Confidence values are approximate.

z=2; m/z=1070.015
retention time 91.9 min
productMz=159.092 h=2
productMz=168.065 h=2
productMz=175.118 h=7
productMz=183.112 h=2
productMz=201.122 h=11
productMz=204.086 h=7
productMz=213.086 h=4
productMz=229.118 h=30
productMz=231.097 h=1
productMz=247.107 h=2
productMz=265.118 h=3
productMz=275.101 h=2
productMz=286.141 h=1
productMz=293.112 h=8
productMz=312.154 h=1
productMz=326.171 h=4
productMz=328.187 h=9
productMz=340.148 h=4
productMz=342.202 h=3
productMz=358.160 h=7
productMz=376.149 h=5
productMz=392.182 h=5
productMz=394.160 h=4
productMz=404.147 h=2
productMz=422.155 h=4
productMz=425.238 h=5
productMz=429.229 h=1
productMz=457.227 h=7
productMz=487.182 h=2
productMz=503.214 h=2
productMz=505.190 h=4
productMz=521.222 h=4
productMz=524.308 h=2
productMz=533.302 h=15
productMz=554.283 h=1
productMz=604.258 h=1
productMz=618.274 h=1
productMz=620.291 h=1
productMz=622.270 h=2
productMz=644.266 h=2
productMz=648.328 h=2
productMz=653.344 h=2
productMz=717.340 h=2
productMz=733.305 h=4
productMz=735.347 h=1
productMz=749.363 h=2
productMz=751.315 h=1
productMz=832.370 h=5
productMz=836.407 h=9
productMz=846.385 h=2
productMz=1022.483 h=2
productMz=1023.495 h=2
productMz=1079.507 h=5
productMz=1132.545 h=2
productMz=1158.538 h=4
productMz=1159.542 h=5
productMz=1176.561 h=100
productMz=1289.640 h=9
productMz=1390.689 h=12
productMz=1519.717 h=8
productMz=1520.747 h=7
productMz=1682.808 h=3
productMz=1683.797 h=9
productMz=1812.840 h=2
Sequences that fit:
- VEVEYETLPGWSTDTSAVR: 99%
Theoretical neutral mass: 2138.0168 Da
Bonds covered: 13 of 18
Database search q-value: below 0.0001
From protein: Adenylosuccinate synthetase isozyme 2 (adss2, Q568F6)
Location: 397-415
Taxon: Danio rerio
Labelled peaks:
W immonium	159.092
y1+	175.118
a2+	201.122
internal-ET-H2O	213.086
b2+	229.118
internal-ET	231.097
internal-EY-CO	265.118
internal-EY-H2O	275.101
internal-EY	293.112
b3+	328.187
internal-EVE-H2O	340.148
internal-EVE	358.160
internal-YET-H2O	376.149
internal-VEY	392.182
internal-YET	394.160
internal-EYE	422.155
b4+	457.227
internal-EVEY	521.222
y5+	533.302
b5+	620.291
internal-PGWSTD	644.266
y6+	648.328
b7-H2O+	832.370
y8+	836.407
y9+	1022.483
y9+ isotope	1023.495
y10+	1079.507
y11-NH3+	1159.542
y11+	1176.561
y12+	1289.640
y13+	1390.689
y15+	1682.808

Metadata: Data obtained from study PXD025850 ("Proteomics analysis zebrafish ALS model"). The specimen is from Danio rerio. Conditions of this sample: material: whole larvae; time: 6 days post fertilization. Digestion protease: trypsin. The mass spectrometer was Q Exactive.